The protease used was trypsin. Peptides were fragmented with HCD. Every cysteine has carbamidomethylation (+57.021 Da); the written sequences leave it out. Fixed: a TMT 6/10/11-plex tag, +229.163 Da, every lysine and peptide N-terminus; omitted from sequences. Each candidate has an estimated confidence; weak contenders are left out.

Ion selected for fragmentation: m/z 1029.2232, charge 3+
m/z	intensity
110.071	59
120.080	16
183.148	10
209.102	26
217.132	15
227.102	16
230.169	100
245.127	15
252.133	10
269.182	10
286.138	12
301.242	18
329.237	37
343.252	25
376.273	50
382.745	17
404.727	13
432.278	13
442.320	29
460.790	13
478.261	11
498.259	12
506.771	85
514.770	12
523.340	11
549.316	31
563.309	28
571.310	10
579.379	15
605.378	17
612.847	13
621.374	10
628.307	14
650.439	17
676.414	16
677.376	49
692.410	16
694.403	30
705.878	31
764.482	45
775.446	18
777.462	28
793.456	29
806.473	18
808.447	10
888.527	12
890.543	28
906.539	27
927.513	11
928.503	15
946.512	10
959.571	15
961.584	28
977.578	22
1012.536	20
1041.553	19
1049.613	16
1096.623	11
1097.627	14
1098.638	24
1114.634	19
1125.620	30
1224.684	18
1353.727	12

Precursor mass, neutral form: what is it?
Taking the proton mass 1.00728 off the m/z and then multiplying by 3 gives 3084.648 Da.

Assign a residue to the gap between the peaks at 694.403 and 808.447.
The gap equals 114.044 and corresponds to asparagine (N), which has a residue mass of 114.043.

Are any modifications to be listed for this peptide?
No reportable modification.

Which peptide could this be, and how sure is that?
VIHDNFGIMEGLMTTVHAITATQK
Posterior probability: 90%

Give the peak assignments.
230.169 intact tag; 506.771 b_7^2; 110.071 Imm-H; 376.273 y_1; 329.237 b_1; 694.403 b_4; 1125.620 b_8; 442.320 b_2; 890.543 y_6; 961.584 y_7; 563.309 b_8^2; 777.462 y_5; 209.102 internal HA; 1098.638 y_8; 1012.536 b_7; 301.242 a_1; 605.378 y_3; 120.080 Imm-F; 676.414 y_4; 579.379 b_3; 1097.627 a_8; 404.727 b_5^2; 498.259 b_7-NH3^2; 478.261 b_6^2; 808.447 b_5

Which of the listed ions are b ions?
b1, b2, b3, b4, b5, b6, b7 and b8.

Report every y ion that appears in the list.
y1, y3, y4, y5, y6, y7 and y8.